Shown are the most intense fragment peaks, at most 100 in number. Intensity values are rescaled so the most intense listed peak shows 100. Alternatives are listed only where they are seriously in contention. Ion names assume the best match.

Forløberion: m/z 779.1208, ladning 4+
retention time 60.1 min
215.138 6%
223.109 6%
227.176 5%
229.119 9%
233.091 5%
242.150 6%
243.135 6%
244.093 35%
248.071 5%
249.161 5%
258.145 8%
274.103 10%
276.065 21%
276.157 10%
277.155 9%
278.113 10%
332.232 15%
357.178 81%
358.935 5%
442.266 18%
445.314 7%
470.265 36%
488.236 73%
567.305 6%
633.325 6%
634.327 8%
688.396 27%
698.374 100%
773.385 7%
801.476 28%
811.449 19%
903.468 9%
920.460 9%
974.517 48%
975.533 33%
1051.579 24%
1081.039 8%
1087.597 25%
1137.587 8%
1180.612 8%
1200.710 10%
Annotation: y7 801.476, y6 688.396, y9 1051.579, y3 332.232, b3 274.103, y10 1180.612, y18++ 1081.039, y19++ 1137.587, y4 445.314
Hits:
1. SADC[Carbamidomethyl]YNEIYNFKADEIESYLENLKGK: good
Elemental formula: C137H205N33O48S
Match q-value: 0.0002
Protein match: Transmembrane protein 87A (Tmem87a, Q8BXN9)
Protein positions: 86-111
Species: Mus musculus
Observed mass: 3112.454 Da
Order taken from the database: S1-D3, C4-E7, Y9-I16, S18-Y19, E21-N22, K24-K26

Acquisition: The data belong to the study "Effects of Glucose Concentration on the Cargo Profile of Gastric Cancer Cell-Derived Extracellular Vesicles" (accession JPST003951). Species of origin: Mus musculus. Protease: trypsin. Instrument | Q Exactive.